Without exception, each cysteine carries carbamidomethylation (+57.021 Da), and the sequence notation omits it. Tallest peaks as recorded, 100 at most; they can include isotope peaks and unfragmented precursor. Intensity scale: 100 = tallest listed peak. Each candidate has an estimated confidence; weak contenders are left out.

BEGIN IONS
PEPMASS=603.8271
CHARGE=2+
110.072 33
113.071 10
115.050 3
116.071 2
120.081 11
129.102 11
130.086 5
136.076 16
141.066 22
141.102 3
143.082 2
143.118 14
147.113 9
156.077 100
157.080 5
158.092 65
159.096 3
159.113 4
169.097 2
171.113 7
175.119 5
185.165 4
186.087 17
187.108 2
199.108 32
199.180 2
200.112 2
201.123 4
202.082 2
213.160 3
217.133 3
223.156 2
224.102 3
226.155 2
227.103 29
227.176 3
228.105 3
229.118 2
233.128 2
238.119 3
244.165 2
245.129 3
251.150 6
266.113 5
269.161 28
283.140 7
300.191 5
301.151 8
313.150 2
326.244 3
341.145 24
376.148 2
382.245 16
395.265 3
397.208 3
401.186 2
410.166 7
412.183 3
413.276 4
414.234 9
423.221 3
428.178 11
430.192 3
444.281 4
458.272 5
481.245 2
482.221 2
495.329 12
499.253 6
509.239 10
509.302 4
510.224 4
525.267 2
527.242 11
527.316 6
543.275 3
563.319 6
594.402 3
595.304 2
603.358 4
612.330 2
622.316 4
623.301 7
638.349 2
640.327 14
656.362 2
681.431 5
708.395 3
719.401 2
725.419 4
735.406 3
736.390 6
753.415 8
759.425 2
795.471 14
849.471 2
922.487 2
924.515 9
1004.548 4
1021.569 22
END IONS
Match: NAPENSVILLH
How sure: almost certain, 99%
Mods: none; Formula: C53H87N15O17; Calculated monoisotopic mass: 1205.6404 Da; Matched intensity: 66%; Precursor neutral mass: 1205.640 Da
Matched peaks:
- 156.077: y(1)
- 158.092: a(2)
- 110.072: Imm-H
- 199.108: internal-PE-CO
- 227.103: internal-PE
- 269.161: y(2)
- 341.145: internal-PEN
- 1021.569: y(9)
- 186.087: b(2)
- 382.245: y(3)
- 795.471: y(7)
- 640.327: internal-PENSVI
- 495.329: y(4)
- 527.242: internal-PENSV
- 428.178: internal-PENS
- 924.515: y(8)
- 414.234: internal-NSVI
- 301.151: internal-NSV
- 283.140: b(3)
- 251.150: y(2)-H2O
- 300.191: internal-SVI
- 681.431: y(6)
- 266.113: b(3)-NH3
- 157.080: y(1) M+1
- 413.276: internal-SVIL
- 1004.548: y(9)-NH3
- 159.113: internal-SV-CO
- 185.165: internal-VI-CO
- 412.183: b(4)
- 213.160: internal-VI
- 227.176: internal-IL
- 594.402: y(5)
- 159.096: a(2) M+1
- 326.244: internal-VIL
- 141.102: internal-AP-CO
- 228.105: internal-PE M+1
- 430.192: internal-ENSV
- 200.112: internal-PE-CO M+1
- 202.082: internal-NS
- 199.180: internal-IL-CO
- 187.108: internal-SV
- 169.097: internal-AP

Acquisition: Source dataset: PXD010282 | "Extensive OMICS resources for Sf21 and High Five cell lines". The study covers Spodoptera frugiperda and Trichoplusia ni. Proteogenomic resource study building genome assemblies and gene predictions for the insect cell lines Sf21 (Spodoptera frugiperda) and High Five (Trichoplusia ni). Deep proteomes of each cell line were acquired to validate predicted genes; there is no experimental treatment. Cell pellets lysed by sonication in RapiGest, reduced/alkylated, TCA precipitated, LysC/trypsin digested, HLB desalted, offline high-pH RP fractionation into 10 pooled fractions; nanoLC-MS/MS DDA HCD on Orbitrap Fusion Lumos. The sample: strain: Sf21; material: cells; extract: tryptic peptides, high pH reversed-phase prefractionated; method: MaxQuant Andromeda peak list, HCD FTMS. The peptides result from digestion with trypsin. The peak lists were processed by MaxQuant, which moves fragments of known charge to their 1+ m/z.